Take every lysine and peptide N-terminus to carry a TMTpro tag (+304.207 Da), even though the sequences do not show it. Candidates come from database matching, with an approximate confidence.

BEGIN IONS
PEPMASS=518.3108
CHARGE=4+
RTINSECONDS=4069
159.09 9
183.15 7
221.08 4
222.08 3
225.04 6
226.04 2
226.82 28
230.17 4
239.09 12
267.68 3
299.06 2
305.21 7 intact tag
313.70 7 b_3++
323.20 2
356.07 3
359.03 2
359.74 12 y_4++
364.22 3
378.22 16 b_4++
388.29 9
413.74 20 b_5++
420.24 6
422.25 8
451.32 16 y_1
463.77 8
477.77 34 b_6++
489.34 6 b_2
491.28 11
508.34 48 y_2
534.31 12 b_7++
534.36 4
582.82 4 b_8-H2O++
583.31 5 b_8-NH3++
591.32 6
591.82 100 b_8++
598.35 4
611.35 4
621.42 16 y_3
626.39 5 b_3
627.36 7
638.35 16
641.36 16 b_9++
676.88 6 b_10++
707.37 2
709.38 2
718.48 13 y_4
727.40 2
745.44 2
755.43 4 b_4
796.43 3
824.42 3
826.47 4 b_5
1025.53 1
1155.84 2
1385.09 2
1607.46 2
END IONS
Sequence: LAHEAQLDVAPLGK (99%)
Chemical formula: C81[13C]14H158N20[15N]4O26
Error: +0.5 ppm
Matched intensity: 64%
Bond coverage: 12 of 13
Precursor neutral mass: 2069.214 Da
Stretches of unproven order: L1-A2

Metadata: The protein sample was treated with trypsin for digestion. The measurements were made on Orbitrap Fusion Lumos.